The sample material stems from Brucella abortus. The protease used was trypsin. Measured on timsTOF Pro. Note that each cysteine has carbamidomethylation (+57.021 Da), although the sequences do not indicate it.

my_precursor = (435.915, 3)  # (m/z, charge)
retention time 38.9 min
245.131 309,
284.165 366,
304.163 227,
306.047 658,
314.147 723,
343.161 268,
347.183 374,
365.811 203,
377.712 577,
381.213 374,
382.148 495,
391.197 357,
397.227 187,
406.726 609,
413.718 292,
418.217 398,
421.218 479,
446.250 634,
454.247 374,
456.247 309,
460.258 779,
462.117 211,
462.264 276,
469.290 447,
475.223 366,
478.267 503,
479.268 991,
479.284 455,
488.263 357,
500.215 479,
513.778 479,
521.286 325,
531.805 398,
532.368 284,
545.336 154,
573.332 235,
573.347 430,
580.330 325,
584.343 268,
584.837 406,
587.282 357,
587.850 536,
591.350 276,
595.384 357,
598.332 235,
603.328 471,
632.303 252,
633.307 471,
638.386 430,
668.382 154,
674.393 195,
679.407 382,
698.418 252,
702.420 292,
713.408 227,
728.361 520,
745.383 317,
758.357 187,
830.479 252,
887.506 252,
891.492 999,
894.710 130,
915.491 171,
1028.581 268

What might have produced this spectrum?
MLGIGDKLPSFK
Chance of being right: 99%

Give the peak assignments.
245.131: b2, 343.161: int(GIGD), 381.213: y3, 397.227: b4-H2O, 446.250: y8²⁺, 454.247: b5-H2O, 460.258: y4-H2O, 478.267: y4, 573.332: y5-H2O, 587.282: b6, 587.850: y11²⁺, 591.350: y5, 702.420: y6-NH3, 891.492: y8

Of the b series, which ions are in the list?
b2 and b6.